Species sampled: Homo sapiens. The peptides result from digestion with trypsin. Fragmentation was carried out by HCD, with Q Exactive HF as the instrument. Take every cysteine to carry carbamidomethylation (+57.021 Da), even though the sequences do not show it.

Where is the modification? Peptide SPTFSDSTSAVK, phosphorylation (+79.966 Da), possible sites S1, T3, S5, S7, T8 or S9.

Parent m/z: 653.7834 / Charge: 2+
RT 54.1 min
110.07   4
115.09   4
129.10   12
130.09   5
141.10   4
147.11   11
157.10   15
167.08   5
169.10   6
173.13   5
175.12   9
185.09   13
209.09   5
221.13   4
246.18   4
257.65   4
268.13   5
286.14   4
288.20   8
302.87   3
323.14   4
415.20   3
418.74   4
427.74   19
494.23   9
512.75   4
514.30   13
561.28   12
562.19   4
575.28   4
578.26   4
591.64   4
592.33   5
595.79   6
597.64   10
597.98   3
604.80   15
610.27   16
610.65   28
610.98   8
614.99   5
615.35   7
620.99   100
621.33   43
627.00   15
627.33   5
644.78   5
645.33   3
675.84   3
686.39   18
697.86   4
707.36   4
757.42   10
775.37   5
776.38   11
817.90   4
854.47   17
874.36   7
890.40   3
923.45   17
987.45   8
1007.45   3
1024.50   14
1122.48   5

The modification sits at S5, so the peptide is SPTFS[Phospho]DSTSAVK. S5, not T3, is consistent with b3 at 286.14 and y8 at 874.36. Checked against y6 at 592.33 and y7 at 707.36: S5 fits, no fit for S7. With the modification on S5 there is a fit to y6 at 592.33 and y7 at 707.36; with it on T8 there is not.

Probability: 99%
Peak labels: {"y1": 147.11, "y2": 246.18, "y6": 592.33, "y7": 707.36, "y8": 874.36, "y10": 1122.48, "y11²⁺": 610.27, "b2": 185.09, "b3": 286.14, "y1-H2O": 129.10, "y1-NH3": 130.09, "y8-H3PO4": 776.38, "y9-H3PO4": 923.45, "y10-H3PO4": 1024.50, "y10-H3PO4²⁺": 512.75, "y11-H3PO4²⁺": 561.28, "b2-H2O": 167.08, "b3-H2O": 268.13, "b4-H2O": 415.20, "a2": 157.10, "p-H3PO4²⁺": 604.80, "p-H2O²⁺": 644.78}